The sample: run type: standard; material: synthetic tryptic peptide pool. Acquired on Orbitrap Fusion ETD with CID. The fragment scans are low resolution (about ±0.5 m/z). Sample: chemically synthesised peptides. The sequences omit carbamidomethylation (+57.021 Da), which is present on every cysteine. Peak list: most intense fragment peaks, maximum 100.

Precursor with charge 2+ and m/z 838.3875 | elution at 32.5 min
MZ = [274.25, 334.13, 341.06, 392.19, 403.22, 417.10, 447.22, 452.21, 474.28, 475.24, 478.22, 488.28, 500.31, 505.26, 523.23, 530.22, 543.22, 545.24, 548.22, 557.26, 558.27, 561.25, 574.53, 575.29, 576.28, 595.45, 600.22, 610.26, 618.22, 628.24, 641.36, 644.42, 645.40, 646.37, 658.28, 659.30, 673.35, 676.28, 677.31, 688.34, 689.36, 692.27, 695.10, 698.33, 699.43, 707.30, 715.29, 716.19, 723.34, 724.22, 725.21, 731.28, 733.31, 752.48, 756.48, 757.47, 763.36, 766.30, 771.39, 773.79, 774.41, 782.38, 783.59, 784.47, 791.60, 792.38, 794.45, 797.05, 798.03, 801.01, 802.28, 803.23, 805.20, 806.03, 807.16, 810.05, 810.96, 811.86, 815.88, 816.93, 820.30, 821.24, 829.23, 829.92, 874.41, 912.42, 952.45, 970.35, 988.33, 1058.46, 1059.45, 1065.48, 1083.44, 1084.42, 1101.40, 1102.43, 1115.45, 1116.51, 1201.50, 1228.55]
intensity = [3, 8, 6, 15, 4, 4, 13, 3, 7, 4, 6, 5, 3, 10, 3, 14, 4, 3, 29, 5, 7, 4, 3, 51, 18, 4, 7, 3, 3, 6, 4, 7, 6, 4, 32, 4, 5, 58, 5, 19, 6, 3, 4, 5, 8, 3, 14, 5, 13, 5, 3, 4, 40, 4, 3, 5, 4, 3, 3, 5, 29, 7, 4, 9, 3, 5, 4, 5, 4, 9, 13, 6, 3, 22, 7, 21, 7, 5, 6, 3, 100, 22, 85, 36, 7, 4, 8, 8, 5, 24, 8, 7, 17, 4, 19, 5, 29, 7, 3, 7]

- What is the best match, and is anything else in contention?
  ETGCLGPSWLPHHQG, 0.99

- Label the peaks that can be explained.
  y3 +HQG	341.06
y4 +H	478.22
y5 +P	575.29
y6 +L	688.34
y7 +W	874.41
y9 +PS	1058.46
y9(2+)	530.22
y10 +G	1115.45
y11 +L	1228.55
y13(2+) +GC	723.34
b5	561.25
b6 +G	618.22
b7 +P	715.29
b8 +S	802.28
b9 +W	988.33
b10 +L	1101.40
b14(2+)	801.01
b5-H2O	543.22
b6-H2O	600.22
b9-H2O	970.35
b10-H2O	1083.44
precursor-H2O(2+)	829.23
y5 M+1	576.28
y6 M+1	689.36
b7 M+1	716.19
b8 M+1	803.23
y9 M+1	1059.45
b10-H2O M+1	1084.42
b10 M+1	1102.43
y10 M+1	1116.51

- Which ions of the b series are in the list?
  b5, b6, b7, b8, b9, b10 and b14.